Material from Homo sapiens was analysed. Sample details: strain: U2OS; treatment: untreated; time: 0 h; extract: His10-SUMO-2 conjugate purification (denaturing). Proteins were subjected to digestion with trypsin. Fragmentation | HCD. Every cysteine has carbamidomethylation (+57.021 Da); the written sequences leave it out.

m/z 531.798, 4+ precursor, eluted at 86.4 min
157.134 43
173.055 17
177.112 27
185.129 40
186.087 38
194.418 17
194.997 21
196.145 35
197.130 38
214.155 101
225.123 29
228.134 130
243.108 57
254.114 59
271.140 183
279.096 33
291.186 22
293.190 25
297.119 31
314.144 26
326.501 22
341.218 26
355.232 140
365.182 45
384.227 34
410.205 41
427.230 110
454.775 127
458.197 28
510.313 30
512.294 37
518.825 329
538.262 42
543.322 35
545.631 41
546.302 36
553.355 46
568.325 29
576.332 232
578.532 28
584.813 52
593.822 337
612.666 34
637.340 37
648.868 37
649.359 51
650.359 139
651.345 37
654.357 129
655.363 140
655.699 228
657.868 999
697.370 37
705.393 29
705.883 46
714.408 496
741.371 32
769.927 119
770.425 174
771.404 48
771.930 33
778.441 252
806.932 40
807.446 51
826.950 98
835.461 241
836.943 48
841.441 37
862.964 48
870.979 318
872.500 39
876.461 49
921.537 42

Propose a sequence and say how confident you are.
[+43.0058]-VQLANQIYDLVDRHLRK (confidence 99%)

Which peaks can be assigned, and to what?
| m/z | ion |
|---|---|
| 553.355 | y4 |
| 355.232 | y5²⁺ |
| 518.825 | y8²⁺ |
| 576.332 | y9²⁺ |
| 657.868 | y10²⁺ |
| 714.408 | y11²⁺ |
| 778.441 | y12²⁺ |
| 835.461 | y13²⁺ |
| 870.979 | y14²⁺ |
| 271.140 | b2 |
| 384.227 | b3 |
| 697.370 | b6 |
| 807.446 | y6-NH3 |
| 510.313 | y8-NH3²⁺ |
| 648.868 | y10-H2O²⁺ |
| 649.359 | y10-NH3²⁺ |
| 705.393 | y11-H2O²⁺ |
| 705.883 | y11-NH3²⁺ |
| 769.927 | y12-NH3²⁺ |
| 826.950 | y13-NH3²⁺ |
| 254.114 | b2-NH3 |
| 157.134 | LA-CO internal |
| 185.129 | LA internal |
| 186.087 | AN internal |
| 243.108 | NQ internal |
| 279.096 | YD internal |
| 314.144 | ANQ internal |
| 427.230 | QLAN internal |
| 770.425 | y12-NH3²⁺ M+1 |

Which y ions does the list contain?
y4, y5, y8, y9, y10, y11, y12, y13 and y14.

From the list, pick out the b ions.
b2, b3 and b6.

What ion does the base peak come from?
The ion y10²⁺ gives the peak at m/z 657.868; it corresponds to the last 10 residues (YDLVDRHLRK), charge 2+.

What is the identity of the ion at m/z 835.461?
That peak, m/z 835.461, is y13²⁺: the last 13 residues (NQIYDLVDRHLRK), charge 2+.